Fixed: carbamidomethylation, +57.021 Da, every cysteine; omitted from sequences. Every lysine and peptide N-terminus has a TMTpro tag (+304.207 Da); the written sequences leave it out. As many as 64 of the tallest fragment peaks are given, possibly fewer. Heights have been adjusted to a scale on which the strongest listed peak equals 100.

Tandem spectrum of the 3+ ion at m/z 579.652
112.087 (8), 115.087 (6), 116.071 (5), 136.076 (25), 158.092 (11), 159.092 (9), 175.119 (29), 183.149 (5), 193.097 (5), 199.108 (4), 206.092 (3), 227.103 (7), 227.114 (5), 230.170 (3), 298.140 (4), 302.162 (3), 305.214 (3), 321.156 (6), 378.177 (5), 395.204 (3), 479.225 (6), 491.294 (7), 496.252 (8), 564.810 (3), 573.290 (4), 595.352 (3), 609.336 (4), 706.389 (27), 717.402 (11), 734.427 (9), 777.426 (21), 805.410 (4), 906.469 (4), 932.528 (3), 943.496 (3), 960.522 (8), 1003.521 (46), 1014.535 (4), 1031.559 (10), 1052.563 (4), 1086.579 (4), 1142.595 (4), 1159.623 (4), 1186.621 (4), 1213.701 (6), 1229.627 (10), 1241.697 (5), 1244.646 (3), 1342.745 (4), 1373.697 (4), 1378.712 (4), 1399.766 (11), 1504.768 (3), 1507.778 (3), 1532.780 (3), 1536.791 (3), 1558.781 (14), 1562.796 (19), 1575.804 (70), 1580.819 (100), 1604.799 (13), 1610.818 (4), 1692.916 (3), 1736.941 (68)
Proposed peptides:
* WSRPEAPITGYR - 0.99
Cleavages seen: 11 of 11
Protein's organism: Python bivittatus
Observed mass: 1735.934 Da
Order taken from the database: none
Fragment annotation:
112.09: imm R-NH3
136.08: imm Y
158.09: y1-NH3
159.09: imm W
175.12: y1
199.11: internal PE-CO
227.10: internal PE
298.14: internal PEA
305.21: cleaved tag
321.16: y2-NH3
378.18: y3-NH3
395.20: y3
479.23: y4-NH3
491.29: b1
496.25: y4
564.81: b7++
609.34: y5
706.39: y6
717.40: b3-NH3
734.43: b3
777.43: y7
906.47: y8
932.53: a5
943.50: b5-NH3
960.52: b5
1003.52: y9
1014.54: b6-NH3
1031.56: b6
1142.60: y10-NH3
1159.62: y10
1213.70: a8
1229.63: y11-NH3
1241.70: b8
1342.75: b9
1399.77: b10
1736.94: prec

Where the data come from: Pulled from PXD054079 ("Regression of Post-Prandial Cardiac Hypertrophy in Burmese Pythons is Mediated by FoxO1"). Organism(s): Python bivittatus. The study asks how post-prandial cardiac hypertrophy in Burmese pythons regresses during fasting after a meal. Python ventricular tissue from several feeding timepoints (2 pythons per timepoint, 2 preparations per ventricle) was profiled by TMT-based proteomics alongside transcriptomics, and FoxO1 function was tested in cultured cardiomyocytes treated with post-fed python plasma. Experimental condition: material: heart ventricle tissue; mixed: pooled feeding timepoints (TMT multiplex). Digestion protease: trypsin. MS instrument: Q Exactive HF-X. Processing: isotope clusters collapsed and converted to charge 1; other peaks left as measured.